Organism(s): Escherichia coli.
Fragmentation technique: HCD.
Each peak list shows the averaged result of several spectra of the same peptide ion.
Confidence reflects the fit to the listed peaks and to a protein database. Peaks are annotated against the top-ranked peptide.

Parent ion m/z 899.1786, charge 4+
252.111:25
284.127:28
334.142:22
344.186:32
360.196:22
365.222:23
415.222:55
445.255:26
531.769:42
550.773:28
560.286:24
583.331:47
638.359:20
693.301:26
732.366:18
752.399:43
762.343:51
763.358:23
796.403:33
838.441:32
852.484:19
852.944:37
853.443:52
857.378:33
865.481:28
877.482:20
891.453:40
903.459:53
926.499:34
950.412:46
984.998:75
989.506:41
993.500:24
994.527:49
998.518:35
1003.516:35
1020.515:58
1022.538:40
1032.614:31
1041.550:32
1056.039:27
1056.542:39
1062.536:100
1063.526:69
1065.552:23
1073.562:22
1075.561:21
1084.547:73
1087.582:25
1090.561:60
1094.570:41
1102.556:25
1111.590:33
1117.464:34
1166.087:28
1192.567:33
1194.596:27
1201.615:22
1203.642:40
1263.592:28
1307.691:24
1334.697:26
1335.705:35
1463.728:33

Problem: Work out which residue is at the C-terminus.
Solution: R, that is, arginine.

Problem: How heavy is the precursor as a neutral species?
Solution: 3592.685 Da = 4 × (m/z − 1.00728).

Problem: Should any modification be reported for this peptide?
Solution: None to report.

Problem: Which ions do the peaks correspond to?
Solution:
mz,ion
445.26,y4
560.29,y5 +D
762.34,y7 +SD
989.51,y9 +VK
1090.56,y10 +T
1203.64,y11 +L
1334.70,y12 +M
1463.73,y13 +E
732.37,y13²⁺
796.40,y14²⁺ +Q
852.94,y15²⁺ +L
903.46,y16²⁺ +T
985.00,y17²⁺ +Y
1020.52,y18²⁺ +A
1056.04,y19²⁺ +A
1084.55,y20²⁺ +G
1166.09,y21²⁺ +Y
1201.62,y22²⁺ +A
334.14,b3 +FGE
693.30,b6 +MEV
950.41,b8 +WA
1192.57,b10 +LE
1263.59,b11 +A
1075.56,y20-H2O²⁺
763.36,y7+i
853.44,y15²⁺+i
1056.54,y19²⁺+i
1335.71,y12+i

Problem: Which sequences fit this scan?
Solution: FGEMEVWALEAYGAAYTLQEMLTVKSDDVNGR (0.99)

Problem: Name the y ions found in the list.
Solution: y4, y5, y7, y9, y10, y11, y12, y13, y14, y15, y16, y17, y18, y19, y20, y21 and y22.